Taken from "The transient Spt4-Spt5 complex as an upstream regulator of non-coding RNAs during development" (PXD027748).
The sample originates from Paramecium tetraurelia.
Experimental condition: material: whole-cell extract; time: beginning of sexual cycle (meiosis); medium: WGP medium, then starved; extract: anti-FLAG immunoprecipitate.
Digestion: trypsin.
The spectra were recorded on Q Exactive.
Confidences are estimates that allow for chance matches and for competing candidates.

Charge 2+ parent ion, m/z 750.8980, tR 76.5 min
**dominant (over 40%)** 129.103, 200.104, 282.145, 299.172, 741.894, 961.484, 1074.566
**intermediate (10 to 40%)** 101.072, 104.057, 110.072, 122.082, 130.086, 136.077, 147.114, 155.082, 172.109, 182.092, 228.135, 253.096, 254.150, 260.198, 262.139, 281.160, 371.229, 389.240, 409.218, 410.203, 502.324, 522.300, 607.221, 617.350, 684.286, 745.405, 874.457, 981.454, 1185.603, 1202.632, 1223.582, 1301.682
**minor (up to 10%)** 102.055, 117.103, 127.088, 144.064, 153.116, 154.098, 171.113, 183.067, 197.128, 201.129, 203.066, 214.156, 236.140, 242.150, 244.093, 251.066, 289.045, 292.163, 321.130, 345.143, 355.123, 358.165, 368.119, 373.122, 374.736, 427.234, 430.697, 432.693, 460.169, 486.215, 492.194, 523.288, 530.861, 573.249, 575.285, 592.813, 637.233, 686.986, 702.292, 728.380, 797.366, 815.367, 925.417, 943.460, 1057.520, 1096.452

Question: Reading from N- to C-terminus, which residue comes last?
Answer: That is lysine (K).

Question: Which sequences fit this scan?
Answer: QAVQLSEQDLELK, 99%

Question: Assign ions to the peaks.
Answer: y(1) 147.114 | y(2) 260.198 | y(3) 389.240 | y(4) 502.324 | y(5) 617.350 | y(6) 745.405 | y(7) 874.457 | y(8) 961.484 | y(9) 1074.566 | y(10) 1202.632 | y(11) 1301.682 | b(2) 200.104 | b(3) 299.172 | b(4) 427.234 | y(1)-H2O 129.103 | y(1)-NH3 130.086 | y(3)-H2O 371.229 | y(6)-NH3 728.380 | y(8)-H2O 943.460 | y(10)-NH3 1185.603 | y(10)-H2O++ 592.813 | b(2)-H2O 182.092 | b(3)-H2O 281.160 | b(3)-NH3 282.145 | b(4)-H2O 409.218 | b(4)-NH3 410.203 | b(5)-H2O 522.300 | b(5)-NH3 523.288 | b(9)-H2O 981.454 | b(11)-H2O 1223.582 | a(1) 101.072 | a(2) 172.109 | p-H2O++ 741.894 | internal AV 171.113 | internal QL-CO 214.156 | internal VQ 228.135 | internal QL 242.150 | internal QD 244.093 | internal SEQ 345.143 | internal DLE 358.165 | internal SEQD 460.169 | immonium E 102.055